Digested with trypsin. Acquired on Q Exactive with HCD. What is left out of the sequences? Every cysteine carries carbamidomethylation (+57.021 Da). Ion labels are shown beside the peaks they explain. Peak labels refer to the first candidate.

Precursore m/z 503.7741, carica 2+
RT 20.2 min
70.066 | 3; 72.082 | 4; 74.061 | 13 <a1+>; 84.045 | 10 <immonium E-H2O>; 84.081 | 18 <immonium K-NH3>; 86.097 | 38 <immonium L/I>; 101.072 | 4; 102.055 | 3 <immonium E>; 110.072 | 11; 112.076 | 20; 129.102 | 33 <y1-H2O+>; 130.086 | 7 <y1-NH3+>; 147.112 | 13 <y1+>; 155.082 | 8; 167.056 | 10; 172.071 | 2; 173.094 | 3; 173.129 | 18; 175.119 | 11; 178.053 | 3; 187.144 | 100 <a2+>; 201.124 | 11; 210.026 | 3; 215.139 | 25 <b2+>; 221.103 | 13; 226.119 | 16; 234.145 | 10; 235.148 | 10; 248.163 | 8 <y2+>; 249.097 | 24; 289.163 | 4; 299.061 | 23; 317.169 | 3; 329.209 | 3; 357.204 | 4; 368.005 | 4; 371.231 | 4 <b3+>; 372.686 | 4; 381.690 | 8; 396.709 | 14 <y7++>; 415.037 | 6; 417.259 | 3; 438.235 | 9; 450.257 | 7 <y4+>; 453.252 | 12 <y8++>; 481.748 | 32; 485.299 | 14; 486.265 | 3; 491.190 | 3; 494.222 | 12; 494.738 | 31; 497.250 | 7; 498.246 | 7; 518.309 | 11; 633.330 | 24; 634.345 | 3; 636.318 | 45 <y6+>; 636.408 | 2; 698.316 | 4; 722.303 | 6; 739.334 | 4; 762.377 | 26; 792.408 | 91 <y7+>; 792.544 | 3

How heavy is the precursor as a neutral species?
1005.534 Da; that is (m/z − 1.00728) times 2.

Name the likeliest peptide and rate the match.
TLK[+27.9949]GETTTK 90%

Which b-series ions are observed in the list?
b2 and b3.